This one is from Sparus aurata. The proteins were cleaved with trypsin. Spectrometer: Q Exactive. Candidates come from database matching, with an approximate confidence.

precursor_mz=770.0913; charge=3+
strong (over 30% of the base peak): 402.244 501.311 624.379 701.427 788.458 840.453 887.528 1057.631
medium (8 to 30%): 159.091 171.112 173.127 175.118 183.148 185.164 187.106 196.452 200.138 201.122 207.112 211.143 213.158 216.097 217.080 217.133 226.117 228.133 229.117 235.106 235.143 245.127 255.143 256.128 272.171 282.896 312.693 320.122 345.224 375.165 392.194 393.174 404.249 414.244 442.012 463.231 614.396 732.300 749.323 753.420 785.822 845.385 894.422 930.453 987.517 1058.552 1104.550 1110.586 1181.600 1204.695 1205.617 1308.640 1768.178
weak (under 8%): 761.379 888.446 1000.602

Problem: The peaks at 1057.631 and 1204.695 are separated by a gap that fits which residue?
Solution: It works out to 147.064, which fits phenylalanine (F) (residue mass 147.068).

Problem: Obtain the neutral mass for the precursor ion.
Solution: A neutral mass of 2307.252 Da follows from (m/z − 1.00728) × 3.

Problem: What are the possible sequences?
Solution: VSSFASSIDPLFGIVSSLVGVAR
P(correct): 0.99

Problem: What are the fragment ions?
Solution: 788.458 (y8); 887.528 (y9); 1057.631 (y11); 701.427 (y7); 402.244 (y4); 501.311 (y5); 175.118 (y1); 614.396 (y6); 1204.695 (y12); 1308.640 (b13); 187.106 (b2); 894.422 (b9); 256.128 (b3-H2O); 228.133 (internal GVA); 393.174 (internal SSFA); 1104.550 (b11); 345.224 (y3); 1000.602 (y10); 761.379 (b8-H2O)

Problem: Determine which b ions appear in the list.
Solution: b2, b9, b11 and b13.

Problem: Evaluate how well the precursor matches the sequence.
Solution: With a calculated m/z of 770.0898, the error comes to +2.0 ppm.

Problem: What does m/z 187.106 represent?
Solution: m/z: 187.106 | Ion: b2 | Description: the first 2 residues (VS), charge 1+